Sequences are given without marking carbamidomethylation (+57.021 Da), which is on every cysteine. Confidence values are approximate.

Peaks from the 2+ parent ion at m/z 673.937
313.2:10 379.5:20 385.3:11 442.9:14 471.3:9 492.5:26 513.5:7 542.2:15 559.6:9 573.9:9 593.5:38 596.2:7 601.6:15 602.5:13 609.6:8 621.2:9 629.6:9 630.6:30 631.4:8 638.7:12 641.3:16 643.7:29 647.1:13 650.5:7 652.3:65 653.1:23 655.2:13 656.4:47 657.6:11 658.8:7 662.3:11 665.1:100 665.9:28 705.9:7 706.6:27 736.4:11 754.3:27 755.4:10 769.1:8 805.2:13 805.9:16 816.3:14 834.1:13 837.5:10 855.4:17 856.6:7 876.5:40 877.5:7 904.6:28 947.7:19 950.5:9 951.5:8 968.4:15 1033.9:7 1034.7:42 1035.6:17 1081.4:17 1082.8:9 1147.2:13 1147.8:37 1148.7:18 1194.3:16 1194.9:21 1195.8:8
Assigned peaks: y3+ (379.5) | y4+ (492.5) | y5+ (593.5) | y6+ (706.6) | y8+ (876.5) | y9+ (947.7) | y10+ (1034.7) | y11+ (1147.8) | b3+ (313.2) | b5+ (471.3) | b6+ (542.2) | b7+ (641.3) | b8+ (754.3) | b9+ (855.4) | b10+ (968.4) | b12+ (1194.9) | b8-H2O+ (736.4) | b9-H2O+ (837.5) | b10-H2O+ (950.5) | precursor-H2O++ (665.1) | b8+ M+1 (755.4) | y8+ M+1 (877.5) | y10+ M+1 (1035.6) | y11+ M+1 (1148.7) | b12+ M+1 (1195.8)
Peptide call: AQLSAAVLTLLIK[Label:13C(6)] (0.99)
Calculated mass: 1345.8640 Da; Matched intensity: 49%; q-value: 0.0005; Taxon: Mus musculus; Order not shown by the fragments: A1-Q2

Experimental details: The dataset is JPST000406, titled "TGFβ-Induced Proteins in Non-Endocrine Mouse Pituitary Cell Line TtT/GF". Taxon: Mus musculus. The study asks which proteins are induced by TGFβ in the mouse pituitary cell line TtT/GF, which has folliculostellate and pericyte-like properties. SILAC was used: vehicle-treated cells in light medium were mixed with heavy-labelled cells treated with TGFβ or with the TGFβ receptor I inhibitor SB431542, in three experiments, with fractionated samples measured twice. Proteolysis: trypsin. Data acquired on LTQ Orbitrap. The fragment scans are low resolution (about ±0.5 m/z).